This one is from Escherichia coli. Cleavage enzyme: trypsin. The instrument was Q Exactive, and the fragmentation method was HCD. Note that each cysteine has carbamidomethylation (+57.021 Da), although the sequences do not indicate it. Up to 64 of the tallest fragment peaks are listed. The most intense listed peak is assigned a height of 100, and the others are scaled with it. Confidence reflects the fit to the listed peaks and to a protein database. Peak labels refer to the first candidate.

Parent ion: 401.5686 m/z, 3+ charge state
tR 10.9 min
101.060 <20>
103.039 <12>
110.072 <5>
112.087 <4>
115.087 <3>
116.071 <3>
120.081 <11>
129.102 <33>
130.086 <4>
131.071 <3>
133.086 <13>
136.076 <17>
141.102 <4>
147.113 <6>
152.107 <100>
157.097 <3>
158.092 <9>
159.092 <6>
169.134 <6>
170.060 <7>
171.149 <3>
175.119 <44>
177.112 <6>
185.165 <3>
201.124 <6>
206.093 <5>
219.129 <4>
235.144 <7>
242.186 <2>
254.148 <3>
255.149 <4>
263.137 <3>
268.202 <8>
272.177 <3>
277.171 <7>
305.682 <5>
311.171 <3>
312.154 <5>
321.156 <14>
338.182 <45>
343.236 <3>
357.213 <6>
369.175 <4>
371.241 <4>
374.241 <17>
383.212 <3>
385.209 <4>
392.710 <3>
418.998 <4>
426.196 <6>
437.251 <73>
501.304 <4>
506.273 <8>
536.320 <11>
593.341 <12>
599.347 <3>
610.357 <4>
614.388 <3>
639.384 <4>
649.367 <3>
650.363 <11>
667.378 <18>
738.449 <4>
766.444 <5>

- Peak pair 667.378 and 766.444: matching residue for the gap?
  Here the gap is 99.066, a match for valine (V) with its residue mass of 99.068.

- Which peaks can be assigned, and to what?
  m/z 175.119: y(1)+
m/z 338.182: y(2)+
m/z 437.251: y(3)+
m/z 219.129: y(3)++
m/z 536.320: y(4)+
m/z 593.341: y(5)+
m/z 650.363: y(6)+
m/z 242.186: b(2)+
m/z 357.213: b(3)+
m/z 277.171: b(4)++
m/z 610.357: b(5)+
m/z 305.682: b(5)++
m/z 667.378: b(6)+
m/z 766.444: b(7)+
m/z 158.092: y(1)-NH3+
m/z 321.156: y(2)-NH3+
m/z 649.367: b(6)-H2O+
m/z 639.384: a(6)+
m/z 738.449: a(7)+
m/z 129.102: int(GV-CO)
m/z 157.097: int(GV)
m/z 235.144: int(VY-CO)
m/z 254.148: int(K[Crotonyl]G)
m/z 263.137: int(VY)
m/z 311.171: int(K[Crotonyl]GG)
m/z 312.154: int(DK[Crotonyl])
m/z 369.175: int(DK[Crotonyl]G)
m/z 426.196: int(DK[Crotonyl]GG)
m/z 112.087: Imm-R-NH3
m/z 136.076: Imm-Y

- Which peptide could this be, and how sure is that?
  KLDK[Crotonyl]GGVVYR
P(correct): 99%

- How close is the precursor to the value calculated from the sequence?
  The error is +1.7 ppm relative to the theoretical m/z of 401.5679.